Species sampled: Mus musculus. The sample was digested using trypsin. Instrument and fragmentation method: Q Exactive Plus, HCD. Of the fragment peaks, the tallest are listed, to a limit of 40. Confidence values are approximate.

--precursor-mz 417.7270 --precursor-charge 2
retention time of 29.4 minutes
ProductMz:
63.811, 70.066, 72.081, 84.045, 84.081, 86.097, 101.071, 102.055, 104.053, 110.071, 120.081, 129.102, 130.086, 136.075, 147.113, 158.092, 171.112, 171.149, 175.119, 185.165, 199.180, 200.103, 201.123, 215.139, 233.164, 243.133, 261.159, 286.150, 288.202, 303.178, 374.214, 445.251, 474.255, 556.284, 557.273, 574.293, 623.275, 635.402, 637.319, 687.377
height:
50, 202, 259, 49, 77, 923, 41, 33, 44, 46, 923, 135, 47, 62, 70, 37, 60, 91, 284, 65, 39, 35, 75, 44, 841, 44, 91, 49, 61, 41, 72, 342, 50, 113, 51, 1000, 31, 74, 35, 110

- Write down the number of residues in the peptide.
  Peptide length = 7 residues.

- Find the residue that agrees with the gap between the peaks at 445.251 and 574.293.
  gap=129.042; residue=glutamate (E); residue mass=129.043

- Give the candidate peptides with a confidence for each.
  - FIEAAQR, 99%

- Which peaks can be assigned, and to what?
  84.045 E-H2O immonium
86.097 L/I immonium
101.071 Q immonium
102.055 E immonium
120.081 F immonium
158.092 y1-NH3
175.119 y1
200.103 int(AQ)
215.139 int(IE-CO)
233.164 a2
243.133 int(IE)
261.159 b2
286.150 y2-NH3
303.178 y2
374.214 y3
445.251 y4
556.284 y5-H2O
574.293 y5
687.377 y6